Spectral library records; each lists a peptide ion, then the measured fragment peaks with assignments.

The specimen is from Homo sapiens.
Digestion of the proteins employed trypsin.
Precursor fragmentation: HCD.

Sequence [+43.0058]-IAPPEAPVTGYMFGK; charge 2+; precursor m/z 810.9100
(120.081;40.5)(Imm-F)  (129.102;28.1)(a1)  (130.087;9.7)(y1-NH3)  (133.086;4.8)  (136.076;27.3)(Imm-Y)
(141.103;8.5)(internal AP-CO)  (147.113;17.9)(y1)  (157.097;13.0)(b1)  (169.097;8.0)(internal AP)  (169.133;8.0)
(173.129;9.4)(internal VT-CO)  (175.119;15.3)  (199.181;4.9)  (201.123;25.9)(internal VT)  (204.135;15.9)(y2)
(205.097;13.3)(internal FG)  (215.139;10.5)  (227.102;10.2)(internal PE)  (228.134;10.6)(b2)  (229.118;33.9)
(243.134;7.8)  (249.159;10.6)  (261.157;8.7)  (276.134;9.3)  (298.141;15.7)(internal PEA)
(305.124;13.5)  (324.156;10.6)(internal PPE)  (342.202;19.3)  (351.203;13.6)(y3)  (395.193;23.9)(internal APPE)
(482.241;9.1)(y4)  (604.276;31.3)  (648.816;10.4)(y12++)  (649.316;11.9)(y12++ isotope)  (697.345;100.0)(y13++)
(702.333;4.7)(y6)  (712.721;6.7)  (717.359;11.0)  (803.371;10.6)(y7)  (864.466;10.1)
(912.449;8.9)  (937.431;8.5)  (944.559;30.5)  (970.474;8.3)  (999.495;42.8)(y9)
(1027.511;9.4)  (1043.486;12.8)  (1046.513;7.9)  (1054.426;8.2)  (1070.525;13.9)(y10)
(1071.548;9.6)  (1094.474;12.0)  (1100.479;17.3)  (1156.545;24.3)  (1165.517;22.7)
(1178.667;24.3)  (1199.569;15.1)(y11)  (1200.595;6.8)  (1255.612;7.4)  (1278.592;7.7)
(1279.587;7.9)(y12-NH3)  (1296.632;29.7)(y12)  (1393.730;13.0)  (1394.707;9.2)
Est. probability: 0.99